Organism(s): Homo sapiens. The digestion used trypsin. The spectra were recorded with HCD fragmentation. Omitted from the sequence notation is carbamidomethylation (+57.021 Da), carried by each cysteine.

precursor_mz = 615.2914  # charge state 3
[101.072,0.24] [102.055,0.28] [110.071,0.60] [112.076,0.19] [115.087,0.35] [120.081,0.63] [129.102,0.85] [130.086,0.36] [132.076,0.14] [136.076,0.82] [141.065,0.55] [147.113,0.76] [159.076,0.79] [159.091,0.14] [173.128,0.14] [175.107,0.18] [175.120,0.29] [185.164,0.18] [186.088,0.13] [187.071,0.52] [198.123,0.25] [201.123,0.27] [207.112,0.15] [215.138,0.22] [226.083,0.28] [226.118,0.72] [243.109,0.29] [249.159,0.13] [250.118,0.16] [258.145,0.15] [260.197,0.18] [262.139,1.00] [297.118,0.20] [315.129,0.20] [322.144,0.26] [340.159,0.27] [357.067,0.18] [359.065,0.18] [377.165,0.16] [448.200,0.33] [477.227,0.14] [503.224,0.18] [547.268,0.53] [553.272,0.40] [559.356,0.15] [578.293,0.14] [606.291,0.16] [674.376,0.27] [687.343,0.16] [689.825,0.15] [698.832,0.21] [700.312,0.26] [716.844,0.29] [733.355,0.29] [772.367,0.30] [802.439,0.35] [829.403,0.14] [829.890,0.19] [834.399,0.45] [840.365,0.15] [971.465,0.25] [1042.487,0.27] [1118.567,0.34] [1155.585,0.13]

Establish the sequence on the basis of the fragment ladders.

The precursor ion at m/z 615.2914 carries charge 3+, so its neutral mass is 1842.852 Da.

Stepping through the y ions from the C-terminus, beginning from water plus a proton (19.018):
y1 147.113: +128.095 = K
y2 262.139: +115.026 = D
y3 377.165: +115.026 = D
y4 448.200: +71.035 = A
y5 547.268: +99.068 = V
y6 733.355: +186.087 = W
y7 834.399: +101.044 = T
y8 971.465: +137.066 = H
y9 1042.487: +71.022 = A
y10 1155.585: +113.098 = L/I
MH+ exceeds the last y ion by 688.27, corresponding to a gap of unknown composition

Partial sequence: <688.27>LAHTWVADDK. Read L as L or I.

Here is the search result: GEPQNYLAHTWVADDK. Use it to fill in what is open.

688.27: GEPQNY, 688.282 by calculation
Its calculated mass is 1842.854 Da, and the precursor gives 1842.852.

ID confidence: very strong, 99%
Fragment matches:
147.113 y1
262.139 y2
377.165 y3
448.200 y4
547.268 y5
733.355 y6
834.399 y7
971.465 y8
1042.487 y9
1155.585 y10
578.293 y10 2+
716.844 y12 2+
829.403 y14 2+
553.272 y14 3+
187.071 b2
698.832 b12 2+
129.102 y1-H2O
130.086 y1-NH3
477.227 y8-H2O 2+
772.367 y13-NH3 2+
689.825 b12-H2O 2+
840.365 b15-H2O 2+
159.076 a2
198.123 internal PQ-CO
226.118 internal PQ
243.109 internal QN
340.159 internal PQN
503.224 internal PQNY
687.343 internal PQNYLA
101.072 Imm-Q
102.055 Imm-E
110.071 Imm-H
136.076 Imm-Y
159.091 Imm-W